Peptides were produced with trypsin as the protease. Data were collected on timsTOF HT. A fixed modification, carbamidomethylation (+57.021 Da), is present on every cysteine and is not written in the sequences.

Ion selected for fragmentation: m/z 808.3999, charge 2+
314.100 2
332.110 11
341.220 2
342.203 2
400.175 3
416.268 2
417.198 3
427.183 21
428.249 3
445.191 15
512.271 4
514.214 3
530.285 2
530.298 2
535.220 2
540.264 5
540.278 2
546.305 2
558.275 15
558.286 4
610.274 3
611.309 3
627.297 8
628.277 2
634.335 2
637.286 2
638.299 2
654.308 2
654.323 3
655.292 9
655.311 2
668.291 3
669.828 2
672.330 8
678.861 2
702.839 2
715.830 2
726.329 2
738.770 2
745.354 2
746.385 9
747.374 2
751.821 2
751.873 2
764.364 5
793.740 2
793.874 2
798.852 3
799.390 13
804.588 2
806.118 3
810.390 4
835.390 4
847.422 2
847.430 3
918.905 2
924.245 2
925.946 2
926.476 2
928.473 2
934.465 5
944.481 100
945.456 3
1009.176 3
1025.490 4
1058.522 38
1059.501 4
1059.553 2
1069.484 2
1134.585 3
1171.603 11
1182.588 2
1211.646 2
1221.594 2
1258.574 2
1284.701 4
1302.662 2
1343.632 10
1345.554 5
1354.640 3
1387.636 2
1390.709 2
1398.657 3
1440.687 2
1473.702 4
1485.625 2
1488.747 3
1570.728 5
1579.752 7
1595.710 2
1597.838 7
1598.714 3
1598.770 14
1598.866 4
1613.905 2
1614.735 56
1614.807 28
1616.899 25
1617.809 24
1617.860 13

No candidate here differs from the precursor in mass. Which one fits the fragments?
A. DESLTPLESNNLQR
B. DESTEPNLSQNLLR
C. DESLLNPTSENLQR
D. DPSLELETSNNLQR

Choice C, DESLLNPTSENLQR.

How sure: 0.99
Explained peaks: 416.268: y3; 530.298: y4; 746.385: y6; 847.430: y7; 944.481: y8; 1058.522: y9; 1171.603: y10; 1284.701: y11; 332.110: b3; 445.191: b4; 558.275: b5; 672.330: b6; 926.476: y8-H2O; 634.335: y11-NH3²⁺; 314.100: b3-H2O; 427.183: b4-H2O; 540.264: b5-H2O; 654.308: b6-H2O; 655.292: b6-NH3; 1069.484: b10-NH3; 417.198: a4; 530.285: a5; 799.390: precursor-H2O²⁺; 341.220: int(LLN); 428.249: int(SLLN)